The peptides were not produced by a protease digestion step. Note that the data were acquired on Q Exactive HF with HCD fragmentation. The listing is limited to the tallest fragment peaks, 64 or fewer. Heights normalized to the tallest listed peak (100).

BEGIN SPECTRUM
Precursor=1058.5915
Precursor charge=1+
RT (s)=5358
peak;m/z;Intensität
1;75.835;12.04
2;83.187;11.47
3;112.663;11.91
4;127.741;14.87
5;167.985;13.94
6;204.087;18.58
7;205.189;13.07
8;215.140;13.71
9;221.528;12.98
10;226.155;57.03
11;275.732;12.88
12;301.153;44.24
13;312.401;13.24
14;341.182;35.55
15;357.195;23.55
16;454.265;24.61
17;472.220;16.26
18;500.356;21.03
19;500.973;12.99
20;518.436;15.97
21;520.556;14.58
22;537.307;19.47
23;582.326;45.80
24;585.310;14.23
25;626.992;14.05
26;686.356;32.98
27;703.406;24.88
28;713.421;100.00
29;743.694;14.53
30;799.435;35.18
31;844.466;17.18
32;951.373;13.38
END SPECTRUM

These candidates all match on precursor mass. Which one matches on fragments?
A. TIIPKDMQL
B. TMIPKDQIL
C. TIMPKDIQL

TIMPKDIQL, option C.

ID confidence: 95%
Ions assigned: y6 (713.421); y7 (844.466); b2 (215.140); b6 (686.356); b7 (799.435); int(PKD) (341.182); int(MPK) (357.195); int(PKDI) (454.265); int(MPKD) (472.220); int(PKDIQ) (582.326)